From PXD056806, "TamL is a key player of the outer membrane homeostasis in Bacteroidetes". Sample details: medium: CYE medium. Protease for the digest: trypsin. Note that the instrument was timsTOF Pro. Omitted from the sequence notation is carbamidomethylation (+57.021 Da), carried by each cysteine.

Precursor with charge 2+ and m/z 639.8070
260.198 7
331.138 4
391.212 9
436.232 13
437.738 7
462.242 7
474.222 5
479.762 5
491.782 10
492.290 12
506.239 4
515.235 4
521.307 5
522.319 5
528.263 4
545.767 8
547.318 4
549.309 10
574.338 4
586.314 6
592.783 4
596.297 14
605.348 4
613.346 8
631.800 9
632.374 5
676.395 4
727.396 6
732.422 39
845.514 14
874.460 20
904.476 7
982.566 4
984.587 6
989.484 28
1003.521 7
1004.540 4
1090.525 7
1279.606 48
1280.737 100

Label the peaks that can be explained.
y4 613.346 | y5 +N 727.396 | y6 +F 874.460 | y6^2 437.738 | y7 +D 989.484 | y8 +T 1090.525 | y8^2 545.767 | y9^2 +T 596.297

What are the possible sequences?
STTDFNFKYR
Assignment confidence: 0.99

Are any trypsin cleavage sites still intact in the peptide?
Missed sites: 1, after K8.

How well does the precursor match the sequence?
Theory gives m/z 639.8093; the error is then -3.6 ppm.

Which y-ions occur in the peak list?
y4, y5, y6, y7, y8 and y9.